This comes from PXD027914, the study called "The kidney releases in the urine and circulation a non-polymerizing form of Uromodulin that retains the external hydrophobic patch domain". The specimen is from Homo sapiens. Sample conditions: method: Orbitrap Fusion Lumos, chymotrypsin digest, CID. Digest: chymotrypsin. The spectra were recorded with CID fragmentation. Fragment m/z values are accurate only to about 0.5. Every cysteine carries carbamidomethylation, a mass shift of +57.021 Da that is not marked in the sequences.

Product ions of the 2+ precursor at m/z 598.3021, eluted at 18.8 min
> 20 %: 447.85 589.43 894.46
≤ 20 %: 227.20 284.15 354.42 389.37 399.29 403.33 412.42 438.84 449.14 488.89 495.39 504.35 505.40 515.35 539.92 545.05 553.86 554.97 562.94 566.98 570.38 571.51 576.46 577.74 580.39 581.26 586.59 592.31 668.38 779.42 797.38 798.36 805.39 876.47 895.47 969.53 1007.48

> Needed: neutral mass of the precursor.
Take the m/z, subtract 1.00728, multiply what remains by 2, and you get 1194.590 Da.

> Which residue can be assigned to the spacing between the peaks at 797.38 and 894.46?
Observed 97.08, residue mass 97.05, matched to proline (P).

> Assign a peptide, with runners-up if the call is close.
STLPPETKDHA (confidence 99%)

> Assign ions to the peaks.
y5 = 571.51 | y7 = 797.38 | y8 = 894.46 | y8++ = 447.85 | y9++ = 504.35 | b4 = 399.29 | b9 = 969.53 | b10++ = 553.86 | y8-H2O++ = 438.84 | b3-H2O = 284.15 | precursor-H2O++ = 589.43 | y7 isotope = 798.36 | y8 isotope = 895.47